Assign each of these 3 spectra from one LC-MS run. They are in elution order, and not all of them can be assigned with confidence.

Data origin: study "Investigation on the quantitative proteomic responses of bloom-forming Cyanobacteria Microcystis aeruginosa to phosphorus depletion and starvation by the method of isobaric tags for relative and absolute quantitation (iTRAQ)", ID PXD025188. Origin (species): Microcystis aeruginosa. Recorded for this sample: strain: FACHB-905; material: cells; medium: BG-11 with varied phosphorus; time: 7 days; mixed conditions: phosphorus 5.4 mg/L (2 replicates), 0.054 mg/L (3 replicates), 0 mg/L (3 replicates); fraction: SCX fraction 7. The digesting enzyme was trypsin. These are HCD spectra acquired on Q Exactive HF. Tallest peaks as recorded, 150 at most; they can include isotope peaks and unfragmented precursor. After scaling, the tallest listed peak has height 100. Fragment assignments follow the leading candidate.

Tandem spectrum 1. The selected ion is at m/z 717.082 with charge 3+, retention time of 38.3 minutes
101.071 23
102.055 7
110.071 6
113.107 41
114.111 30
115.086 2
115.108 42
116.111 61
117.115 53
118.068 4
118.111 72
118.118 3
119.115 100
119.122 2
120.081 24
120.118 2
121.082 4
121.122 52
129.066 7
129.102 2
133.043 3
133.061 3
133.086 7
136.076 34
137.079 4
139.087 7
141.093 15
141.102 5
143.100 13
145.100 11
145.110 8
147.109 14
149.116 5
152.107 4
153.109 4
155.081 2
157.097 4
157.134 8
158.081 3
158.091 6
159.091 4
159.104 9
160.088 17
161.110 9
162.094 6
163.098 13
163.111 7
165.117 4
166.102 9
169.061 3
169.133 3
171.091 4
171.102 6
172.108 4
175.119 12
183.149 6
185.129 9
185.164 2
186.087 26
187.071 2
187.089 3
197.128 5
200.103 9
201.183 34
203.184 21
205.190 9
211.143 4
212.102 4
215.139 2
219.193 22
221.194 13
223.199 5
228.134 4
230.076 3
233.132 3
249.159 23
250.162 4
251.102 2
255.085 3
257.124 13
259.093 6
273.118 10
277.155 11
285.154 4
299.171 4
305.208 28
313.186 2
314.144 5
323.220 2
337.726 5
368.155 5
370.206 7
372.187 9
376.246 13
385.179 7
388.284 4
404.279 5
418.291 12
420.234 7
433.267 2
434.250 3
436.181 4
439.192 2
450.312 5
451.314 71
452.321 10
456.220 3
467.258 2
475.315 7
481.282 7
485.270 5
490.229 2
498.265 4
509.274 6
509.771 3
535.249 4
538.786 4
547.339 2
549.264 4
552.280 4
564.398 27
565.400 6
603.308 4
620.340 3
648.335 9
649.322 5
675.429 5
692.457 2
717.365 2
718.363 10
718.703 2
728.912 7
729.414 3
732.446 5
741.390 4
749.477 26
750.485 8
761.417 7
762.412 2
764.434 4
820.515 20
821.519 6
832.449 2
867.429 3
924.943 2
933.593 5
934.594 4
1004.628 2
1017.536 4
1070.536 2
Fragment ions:
451.314	y1 +K[iTRAQ8plex]
564.398	y2 +L
692.457	y3 +Q
749.477	y4 +G
820.515	y5 +A
933.593	y6 +L
1004.628	y7 +A
277.155	b2 +IY
549.264	b5 +SGQ
648.335	b6 +V
761.417	b7 +I
832.449	b8 +A
1017.536	b10 +NA
675.429	y3-17
732.446	y4-17
249.159	a2
620.340	a6
257.124	internal ANA
273.118	internal SGQ
285.154	internal GQV
299.171	internal IAN
313.186	internal QAL
314.144	internal NAQ
370.206	internal IANA
372.187	internal SGQV
385.179	internal ANAQ
436.181	internal YSGQ
101.071	imm(Q)
136.076	imm(Y)
113.107	tag reporter
114.111	tag reporter
115.108	tag reporter
116.111	tag reporter
117.115	tag reporter
118.111	tag reporter
118.118	tag reporter
119.115	tag reporter
119.122	tag reporter
120.118	tag reporter
121.122	tag reporter
137.079	imm(Y) isotope
250.162	a2 isotope
452.321	y1 isotope
565.400	y2 isotope
750.485	y4 isotope
821.519	y5 isotope
934.594	y6 isotope
Suggested sequence: IYSGQVIANAQALAGQLK[iTRAQ8plex] - 0.99

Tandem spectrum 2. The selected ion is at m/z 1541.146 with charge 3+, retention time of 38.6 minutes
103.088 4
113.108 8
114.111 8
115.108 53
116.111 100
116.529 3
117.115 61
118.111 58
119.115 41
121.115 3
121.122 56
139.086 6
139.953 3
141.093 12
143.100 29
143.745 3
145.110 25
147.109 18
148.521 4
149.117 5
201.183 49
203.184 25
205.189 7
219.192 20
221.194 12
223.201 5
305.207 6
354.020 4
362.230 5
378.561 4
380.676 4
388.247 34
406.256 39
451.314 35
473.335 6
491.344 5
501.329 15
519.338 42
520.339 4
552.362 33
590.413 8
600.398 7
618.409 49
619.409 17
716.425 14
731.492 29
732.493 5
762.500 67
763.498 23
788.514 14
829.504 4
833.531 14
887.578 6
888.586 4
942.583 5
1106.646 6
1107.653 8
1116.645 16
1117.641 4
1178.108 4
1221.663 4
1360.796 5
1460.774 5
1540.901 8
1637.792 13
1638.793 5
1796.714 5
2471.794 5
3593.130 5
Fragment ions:
451.314	y1 +K[iTRAQ8plex]
552.362	y2 +T
762.500	y4 +PI
833.531	y5 +A
1106.646	y7 +C[Carbamidomethyl]L
1221.663	y8 +N[Deamidated]
406.256	b1 +[iTRAQ8plex]-T
519.338	b2 +I
618.409	b3 +V
731.492	b4 +L
788.514	b5 +G
887.578	b6 +V
1116.645	b8 +ND
1637.792	b12
501.329	b2-18
600.398	b3-18
491.344	a2
590.413	a3
829.504	internal PAK[iTRAQ8plex]DL
942.583	internal PAK[iTRAQ8plex]DLI
305.207	cleaved tag
113.108	tag reporter
114.111	tag reporter
115.108	tag reporter
116.111	tag reporter
117.115	tag reporter
118.111	tag reporter
119.115	tag reporter
121.115	tag reporter
121.122	tag reporter
520.339	b2 isotope
619.409	b3 isotope
732.493	b4 isotope
763.498	y4 isotope
888.586	b6 isotope
1107.653	y7 isotope
1117.641	b8 isotope
1638.793	b12 isotope
Suggested sequence: [iTRAQ8plex]-TIVLGVNDNEYDPAK[iTRAQ8plex]DLIVSNASC[Carbamidomethyl]TTN[Deamidated]C[Carbamidomethyl]LAPITK[iTRAQ8plex] at M+1 - 0.60; or [iTRAQ8plex]-TIVLGVNDNEYDPAK[iTRAQ8plex]DLIVSNASC[Carbamidomethyl]TTNC[Carbamidomethyl]LAPITK[iTRAQ8plex] at M+2 - 0.20; or [iTRAQ8plex]-TIVLGVNDNEYDPAK[iTRAQ8plex]DLIVSN[Deamidated]ASC[Carbamidomethyl]TTNC[Carbamidomethyl]LAPITK[iTRAQ8plex] at M+1 - 0.10

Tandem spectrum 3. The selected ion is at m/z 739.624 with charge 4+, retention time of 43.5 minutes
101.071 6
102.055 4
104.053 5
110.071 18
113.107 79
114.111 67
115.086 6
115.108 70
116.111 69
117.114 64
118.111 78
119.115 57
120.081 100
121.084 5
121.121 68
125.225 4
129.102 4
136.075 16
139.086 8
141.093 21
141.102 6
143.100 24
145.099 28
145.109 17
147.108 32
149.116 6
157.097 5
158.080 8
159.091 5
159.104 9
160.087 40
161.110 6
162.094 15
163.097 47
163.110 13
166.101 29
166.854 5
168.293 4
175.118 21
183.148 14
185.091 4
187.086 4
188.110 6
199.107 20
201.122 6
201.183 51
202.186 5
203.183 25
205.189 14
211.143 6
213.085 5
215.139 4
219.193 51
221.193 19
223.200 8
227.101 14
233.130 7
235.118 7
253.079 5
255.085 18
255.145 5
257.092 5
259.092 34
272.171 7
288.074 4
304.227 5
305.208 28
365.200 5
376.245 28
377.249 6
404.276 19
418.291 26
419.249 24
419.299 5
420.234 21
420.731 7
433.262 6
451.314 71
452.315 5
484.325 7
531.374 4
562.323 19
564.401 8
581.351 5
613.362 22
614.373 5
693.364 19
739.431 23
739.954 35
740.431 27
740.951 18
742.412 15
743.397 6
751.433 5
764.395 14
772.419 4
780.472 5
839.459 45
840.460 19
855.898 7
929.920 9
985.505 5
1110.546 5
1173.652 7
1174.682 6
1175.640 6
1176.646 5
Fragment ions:
175.118	y1 +R
272.171	y2 +P
484.325	y4 +VL
613.362	y5 +E
742.412	y6 +E
839.459	y7 +P
420.234	y7^2
376.245	b1 +[iTRAQ8plex]-A
562.323	b2 +W
693.364	b3 +M
764.395	b4 +A
255.145	y2-17
101.071	imm(Q)
102.055	imm(E)
104.053	imm(M)
110.071	imm(H)
159.091	imm(W)
113.107	tag reporter
114.111	tag reporter
115.108	tag reporter
116.111	tag reporter
117.114	tag reporter
118.111	tag reporter
119.115	tag reporter
121.121	tag reporter
377.249	b1 isotope
420.731	y7^2 isotope
840.460	y7 isotope
Suggested sequence: [iTRAQ8plex]-AWMAPQDQPHENFIFPEEVLPR - 0.90